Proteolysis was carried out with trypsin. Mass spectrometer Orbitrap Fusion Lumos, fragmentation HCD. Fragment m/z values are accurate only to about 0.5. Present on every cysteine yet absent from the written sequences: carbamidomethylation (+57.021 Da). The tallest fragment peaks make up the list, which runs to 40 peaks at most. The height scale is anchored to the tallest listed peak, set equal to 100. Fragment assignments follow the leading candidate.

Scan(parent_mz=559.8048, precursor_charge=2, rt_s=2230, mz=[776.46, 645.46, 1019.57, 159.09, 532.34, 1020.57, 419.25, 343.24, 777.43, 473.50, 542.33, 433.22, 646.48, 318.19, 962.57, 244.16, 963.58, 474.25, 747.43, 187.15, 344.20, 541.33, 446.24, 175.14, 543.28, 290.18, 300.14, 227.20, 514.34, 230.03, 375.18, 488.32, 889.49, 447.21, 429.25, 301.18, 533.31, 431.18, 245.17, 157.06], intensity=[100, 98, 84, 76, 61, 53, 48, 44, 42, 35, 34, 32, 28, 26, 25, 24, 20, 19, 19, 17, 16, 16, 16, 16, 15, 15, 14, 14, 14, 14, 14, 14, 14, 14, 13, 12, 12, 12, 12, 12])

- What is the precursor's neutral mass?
  The calculation (m/z − 1.00728) × 2 returns 1117.595 Da.

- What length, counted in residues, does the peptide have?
  Residue count: 10.

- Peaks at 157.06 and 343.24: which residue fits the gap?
  Taking the difference yields 186.18, in agreement with tryptophan (W), residue mass 186.08.

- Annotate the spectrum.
  157.06 = b2; 159.09 = imm W; 244.16 = y2-NH3; 300.14 = y3-H2O; 318.19 = y3; 343.24 = b3; 419.25 = y4; 446.24 = a4; 474.25 = b4; 514.34 = y5-H2O; 532.34 = y5; 533.31 = y5 isotope; 645.46 = y6; 646.48 = y6 isotope; 776.46 = y7; 777.43 = y7 isotope; 962.57 = y8; 1019.57 = y9; 1020.57 = y9 isotope

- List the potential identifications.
  VGWMILTGNK (confidence 99%)

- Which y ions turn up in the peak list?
  y3, y4, y5, y6, y7, y8 and y9.

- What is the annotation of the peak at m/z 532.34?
  That peak, m/z 532.34, is y5: the last 5 residues (LTGNK), charge 1+.